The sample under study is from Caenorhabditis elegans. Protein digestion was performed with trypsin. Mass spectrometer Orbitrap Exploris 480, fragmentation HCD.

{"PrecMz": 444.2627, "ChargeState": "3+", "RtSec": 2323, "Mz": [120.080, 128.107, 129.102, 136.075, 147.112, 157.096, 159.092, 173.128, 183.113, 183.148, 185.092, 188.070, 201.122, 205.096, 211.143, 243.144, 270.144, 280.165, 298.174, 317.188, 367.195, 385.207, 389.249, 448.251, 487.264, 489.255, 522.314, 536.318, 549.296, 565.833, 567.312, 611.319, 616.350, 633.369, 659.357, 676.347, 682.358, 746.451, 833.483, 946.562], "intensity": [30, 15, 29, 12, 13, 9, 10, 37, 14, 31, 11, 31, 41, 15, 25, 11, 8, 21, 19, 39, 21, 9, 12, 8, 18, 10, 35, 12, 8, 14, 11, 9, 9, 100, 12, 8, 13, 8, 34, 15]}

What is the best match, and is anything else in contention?
1. VTSPLSIPFNKK - 99%

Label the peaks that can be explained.
147.112	y1 +K
389.249	y3 +NK
536.318	y4 +F
633.369	y5 +P
317.188	y5 2+
746.451	y6 +I
833.483	y7 +S
946.562	y8 +L
522.314	y9 2+ +P
565.833	y10 2+ +S
616.350	y11 2+ +T
201.122	b2 +VT
385.207	b4 +SP
129.102	y1-H2O
183.113	b2-H2O
270.144	b3-H2O
367.195	b4-H2O
567.312	b6-H2O
173.128	a2
157.096	internal SP-CO
183.148	internal PL-CO
185.092	internal SP
211.143	internal PL
243.144	internal NK
280.165	internal SPL-H2O
298.174	internal SPL
487.264	internal PFNK
120.080	Imm-F